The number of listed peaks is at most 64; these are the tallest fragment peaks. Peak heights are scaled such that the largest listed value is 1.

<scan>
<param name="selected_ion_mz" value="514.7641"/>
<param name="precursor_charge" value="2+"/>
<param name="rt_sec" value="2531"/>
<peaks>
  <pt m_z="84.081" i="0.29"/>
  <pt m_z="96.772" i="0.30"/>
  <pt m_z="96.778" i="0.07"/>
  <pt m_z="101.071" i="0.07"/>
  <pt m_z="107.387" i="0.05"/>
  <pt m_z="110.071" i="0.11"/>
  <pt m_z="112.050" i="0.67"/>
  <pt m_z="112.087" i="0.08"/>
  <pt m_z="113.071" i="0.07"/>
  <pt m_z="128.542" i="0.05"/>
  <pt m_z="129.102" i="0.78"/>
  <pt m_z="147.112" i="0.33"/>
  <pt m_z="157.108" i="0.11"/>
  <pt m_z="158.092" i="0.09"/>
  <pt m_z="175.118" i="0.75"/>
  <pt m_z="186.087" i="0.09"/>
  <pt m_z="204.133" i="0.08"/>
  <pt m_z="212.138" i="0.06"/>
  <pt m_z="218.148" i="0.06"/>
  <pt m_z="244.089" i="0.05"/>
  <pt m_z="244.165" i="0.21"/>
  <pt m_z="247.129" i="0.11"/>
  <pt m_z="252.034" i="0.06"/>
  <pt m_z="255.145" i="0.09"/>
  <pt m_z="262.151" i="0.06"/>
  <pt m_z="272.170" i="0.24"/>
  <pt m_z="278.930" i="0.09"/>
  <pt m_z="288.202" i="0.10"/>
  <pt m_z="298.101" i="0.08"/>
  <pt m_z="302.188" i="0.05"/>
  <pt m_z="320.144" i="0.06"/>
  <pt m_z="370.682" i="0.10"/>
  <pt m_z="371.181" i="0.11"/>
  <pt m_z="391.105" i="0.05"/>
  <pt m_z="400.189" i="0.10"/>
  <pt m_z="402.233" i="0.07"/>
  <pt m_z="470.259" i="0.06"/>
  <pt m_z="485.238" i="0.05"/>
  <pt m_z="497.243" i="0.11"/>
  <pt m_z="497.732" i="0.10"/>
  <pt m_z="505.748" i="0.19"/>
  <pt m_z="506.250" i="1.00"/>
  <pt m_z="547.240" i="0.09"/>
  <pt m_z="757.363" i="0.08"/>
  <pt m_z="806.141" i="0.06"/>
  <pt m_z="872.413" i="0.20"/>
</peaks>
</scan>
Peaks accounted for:
* 175.118 = y(1) +R
* 272.170 = y(2) +P
* 872.413 = y(7)
* 400.189 = b(3) +RQD
* 757.363 = b(6) +DNK
* 157.108 = y(1)-H2O
* 158.092 = y(1)-NH3
* 255.145 = y(2)-NH3
* 505.748 = precursor-H2O(2+)
* 506.250 = precursor-NH3(2+)
* 84.081 = imm K-NH3
* 101.071 = imm Q
* 112.087 = imm R-NH3
Top hit: RQDDNKPR (high, 90%)
Modified residues: none; Calculated monoisotopic mass: 1027.5159 Da; Order not fixed by the main ion series: Q2-D3, D4-K6

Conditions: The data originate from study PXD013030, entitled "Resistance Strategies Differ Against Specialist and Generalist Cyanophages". Experimental condition: organism: Synechococcus; treatment: cyanophage infection. Enzyme: trypsin. Fragment spectra were generated by HCD and measured on Q Exactive.